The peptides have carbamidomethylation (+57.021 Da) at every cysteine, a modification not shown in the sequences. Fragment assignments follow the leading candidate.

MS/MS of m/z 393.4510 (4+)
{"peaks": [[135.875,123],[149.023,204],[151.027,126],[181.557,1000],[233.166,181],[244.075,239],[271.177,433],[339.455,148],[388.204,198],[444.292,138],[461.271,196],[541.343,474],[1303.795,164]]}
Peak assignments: 271.177 y5^2+ | 444.292 y4 | 541.343 y5
Proposed peptide: ECM[+15.9949]HGALSKPAVVR
Chance of being right: 60%
Observed mass: 1569.775 Da

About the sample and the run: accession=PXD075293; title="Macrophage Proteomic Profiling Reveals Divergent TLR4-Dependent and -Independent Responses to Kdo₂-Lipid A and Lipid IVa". Origin (species): Mus musculus. Sample details: strain: immortalized bone-marrow-derived macrophages (iBMDM); material: cells; genotype: AOAH knockout; treatment: Pam3CSK4 priming then transfected Kdo2-lipid A (double stimulation); time: 6 h priming then 24 h transfection. The digest was prepared with trypsin. Instrument used: LTQ Orbitrap Elite. Fragmentation used: HCD.